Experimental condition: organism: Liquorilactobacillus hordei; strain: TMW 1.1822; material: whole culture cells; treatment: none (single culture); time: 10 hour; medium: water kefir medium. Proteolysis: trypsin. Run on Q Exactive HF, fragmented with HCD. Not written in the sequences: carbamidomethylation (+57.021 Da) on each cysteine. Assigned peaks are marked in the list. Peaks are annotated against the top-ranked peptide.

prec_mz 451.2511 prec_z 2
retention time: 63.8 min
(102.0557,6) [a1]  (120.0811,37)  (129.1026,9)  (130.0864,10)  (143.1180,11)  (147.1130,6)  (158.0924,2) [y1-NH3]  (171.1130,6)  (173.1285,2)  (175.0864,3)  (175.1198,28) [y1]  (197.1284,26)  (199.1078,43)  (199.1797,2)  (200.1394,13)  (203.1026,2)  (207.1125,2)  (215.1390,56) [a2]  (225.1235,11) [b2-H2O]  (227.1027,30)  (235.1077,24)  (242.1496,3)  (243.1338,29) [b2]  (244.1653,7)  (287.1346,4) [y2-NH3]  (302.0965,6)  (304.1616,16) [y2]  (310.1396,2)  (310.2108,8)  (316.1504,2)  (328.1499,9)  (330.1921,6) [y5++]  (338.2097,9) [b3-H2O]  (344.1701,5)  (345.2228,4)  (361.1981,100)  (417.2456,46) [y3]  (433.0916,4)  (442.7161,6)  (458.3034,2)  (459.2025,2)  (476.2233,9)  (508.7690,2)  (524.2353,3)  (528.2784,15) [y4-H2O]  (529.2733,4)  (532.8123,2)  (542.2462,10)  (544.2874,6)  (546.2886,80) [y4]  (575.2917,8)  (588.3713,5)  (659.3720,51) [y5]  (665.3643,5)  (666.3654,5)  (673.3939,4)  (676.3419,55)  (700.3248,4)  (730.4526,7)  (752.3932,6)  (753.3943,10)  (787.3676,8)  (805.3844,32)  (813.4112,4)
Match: ELIELER (confidence 99%)
Chemical formula: C39H68N10O14
Calculated monoisotopic mass: 900.4916 Da
Mass error: -4.4 ppm
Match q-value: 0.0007
Order taken from the database: E1-L2